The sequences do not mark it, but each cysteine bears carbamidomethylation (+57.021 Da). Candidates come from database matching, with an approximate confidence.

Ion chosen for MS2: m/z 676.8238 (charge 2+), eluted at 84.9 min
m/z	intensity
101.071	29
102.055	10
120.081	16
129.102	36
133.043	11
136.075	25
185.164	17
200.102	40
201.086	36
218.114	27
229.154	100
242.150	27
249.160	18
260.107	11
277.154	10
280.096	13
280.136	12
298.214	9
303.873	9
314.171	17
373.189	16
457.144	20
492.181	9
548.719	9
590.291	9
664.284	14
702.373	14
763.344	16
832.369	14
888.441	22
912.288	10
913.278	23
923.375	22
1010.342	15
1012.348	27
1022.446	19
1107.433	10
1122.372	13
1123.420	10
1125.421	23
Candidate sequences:
  LYEEEVCVLQA, confident
Modified residues: only the fixed ones; Chemical formula: C59H93N13O21S; Precursor error: +0.1 ppm; Explained intensity: 41%; Bonds covered: 6 of 10; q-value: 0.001; Protein match: Keratin, type II cuticular Hb5 (Krt85, Q9Z2T6); Protein positions: 259-269; Measured neutral mass: 1351.633 Da; Peptide ends: one end was not made by the enzyme; Stretches of unproven order: L1-Y2, Q10-A11
Identified fragments:
ion	m/z
y2+	218.114
y5+	590.291
b2+	277.154
b5+	664.284
b6+	763.344
b7+	923.375
b8+	1022.446
y2-H2O+	200.102
y2-NH3+	201.086
y3-NH3+	314.171
a2+	249.160
int(CVL)	373.189
immonium Q	101.071
immonium E	102.055
immonium C(cam)	133.043
immonium Y	136.075

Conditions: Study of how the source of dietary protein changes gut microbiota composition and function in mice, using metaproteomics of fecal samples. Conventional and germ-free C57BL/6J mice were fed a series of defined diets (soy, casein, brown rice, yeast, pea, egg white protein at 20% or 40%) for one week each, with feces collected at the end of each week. Recorded for this sample: strain: C57BL/6J; material: feces; treatment: 20% casein protein diet. The digesting enzyme was trypsin. The instrument was Q Exactive HF, and the fragmentation method was HCD.